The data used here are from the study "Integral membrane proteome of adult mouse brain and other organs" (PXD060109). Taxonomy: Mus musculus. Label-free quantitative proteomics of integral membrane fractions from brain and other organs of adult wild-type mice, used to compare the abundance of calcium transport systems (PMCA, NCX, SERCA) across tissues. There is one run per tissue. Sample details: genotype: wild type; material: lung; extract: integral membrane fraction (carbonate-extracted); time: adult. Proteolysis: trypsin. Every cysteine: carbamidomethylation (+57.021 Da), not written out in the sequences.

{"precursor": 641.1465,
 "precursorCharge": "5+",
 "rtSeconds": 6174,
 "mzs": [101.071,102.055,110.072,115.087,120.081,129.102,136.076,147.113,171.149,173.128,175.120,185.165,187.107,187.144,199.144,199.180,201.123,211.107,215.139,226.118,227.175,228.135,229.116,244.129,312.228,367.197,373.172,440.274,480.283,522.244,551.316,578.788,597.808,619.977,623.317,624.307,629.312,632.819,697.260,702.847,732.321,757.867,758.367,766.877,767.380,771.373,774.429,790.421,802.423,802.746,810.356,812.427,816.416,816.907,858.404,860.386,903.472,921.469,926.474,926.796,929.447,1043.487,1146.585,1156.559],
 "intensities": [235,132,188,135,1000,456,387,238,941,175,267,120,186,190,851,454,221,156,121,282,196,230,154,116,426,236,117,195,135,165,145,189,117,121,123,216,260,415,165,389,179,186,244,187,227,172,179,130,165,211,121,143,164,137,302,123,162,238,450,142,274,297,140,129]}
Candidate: VVLLSGVEPRPPTPQVQFTLNASSEDHKR - 99%
PTMs: none; Calculated mass: 3200.6942 Da; Precursor error: +0.6 ppm; Matched intensity: 67%; Backbone bonds with an ion: 15 of 28; Protein: Intercellular adhesion molecule 1 (Icam1, P13597); Observed mass: 3200.696 Da; Order not shown by the fragments: S5-E8, P9-Q15, S24-D26, H27-K28
Assigned peaks: 101.071 imm(Q); 102.055 imm(E); 110.072 imm(H); 120.081 imm(F); 171.149 a2+; 173.128 LS-CO internal; 175.120 y1+; 187.144 TL-CO internal; 199.144 b2+; 199.180 LL-CO internal; 201.123 LS internal; 211.107 VE-H2O internal; 215.139 TL internal; 226.118 PQ internal; 227.175 LL internal; 228.135 QV internal; 229.116 VE internal; 244.129 SGV internal; 312.228 b3+; 373.172 SGVE internal; 440.274 y3+; 522.244 y9++; 578.788 y10++; 629.312 y11++; 702.847 y12++; 757.867 y13-H2O++; 758.367 y13-NH3++; 766.877 y13++; 767.380 y13++ iso1; 771.373 y6+; 802.423 y21+++; 816.416 y14++; 858.404 y7+; 926.474 y25+++; 929.447 y8+; 1043.487 y9+; 1156.559 y10+